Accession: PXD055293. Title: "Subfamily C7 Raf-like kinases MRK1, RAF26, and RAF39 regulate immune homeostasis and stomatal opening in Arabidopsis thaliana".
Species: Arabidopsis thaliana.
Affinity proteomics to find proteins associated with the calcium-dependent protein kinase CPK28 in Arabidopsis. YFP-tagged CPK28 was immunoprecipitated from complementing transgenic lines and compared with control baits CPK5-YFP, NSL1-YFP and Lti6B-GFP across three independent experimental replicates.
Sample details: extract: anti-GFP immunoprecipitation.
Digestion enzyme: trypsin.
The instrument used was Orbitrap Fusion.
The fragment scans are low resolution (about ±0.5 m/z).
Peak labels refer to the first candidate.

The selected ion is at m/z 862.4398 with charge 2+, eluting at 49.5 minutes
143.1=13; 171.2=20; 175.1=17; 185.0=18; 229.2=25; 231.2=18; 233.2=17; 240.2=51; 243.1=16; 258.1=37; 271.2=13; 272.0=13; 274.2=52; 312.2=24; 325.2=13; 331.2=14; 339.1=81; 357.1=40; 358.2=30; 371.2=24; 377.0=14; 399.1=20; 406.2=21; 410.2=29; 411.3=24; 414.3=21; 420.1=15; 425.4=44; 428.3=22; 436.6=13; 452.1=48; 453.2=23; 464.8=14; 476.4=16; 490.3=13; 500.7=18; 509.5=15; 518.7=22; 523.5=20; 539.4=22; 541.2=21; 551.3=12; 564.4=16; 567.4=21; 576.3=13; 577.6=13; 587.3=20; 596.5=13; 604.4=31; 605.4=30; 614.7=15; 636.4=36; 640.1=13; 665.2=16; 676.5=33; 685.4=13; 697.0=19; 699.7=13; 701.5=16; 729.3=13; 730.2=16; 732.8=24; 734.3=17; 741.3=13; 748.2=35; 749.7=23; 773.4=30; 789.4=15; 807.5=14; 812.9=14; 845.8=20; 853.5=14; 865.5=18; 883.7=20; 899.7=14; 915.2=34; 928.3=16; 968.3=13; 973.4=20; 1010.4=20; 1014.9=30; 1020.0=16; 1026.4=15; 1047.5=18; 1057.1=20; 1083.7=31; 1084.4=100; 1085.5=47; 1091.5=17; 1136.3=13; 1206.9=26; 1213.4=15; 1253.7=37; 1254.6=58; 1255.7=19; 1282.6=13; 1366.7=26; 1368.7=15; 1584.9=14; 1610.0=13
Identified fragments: 175.1 is y(1) +R, 274.2 is y(2) +V, 476.4 is y(4) +SD, 636.4 is y(5) +C(+57.02), 1084.4 is y(9), 1254.6 is y(11) +GL, 171.2 is b(2) +AV, 258.1 is b(3) +S, 357.1 is b(4) +V, 371.2 is y(3)-H2O, 1010.4 is y(8)-NH3, 240.2 is b(3)-H2O, 339.1 is b(4)-H2O, 143.1 is a(2), 853.5 is p-H2O 2+, 1085.5 is y(9) 13C, 1255.7 is y(11) 13C
Match: AVSVIGLGYDLC(+57.02)SDVR - 99%
PTMs: carbamidomethylation on C12
Chemical formula: C74H122N20O25S
Calculated monoisotopic mass: 1722.8611 Da
Intensity explained: 28%
Bonds covered: 9 of 15
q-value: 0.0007
Neutral mass: 1722.865 Da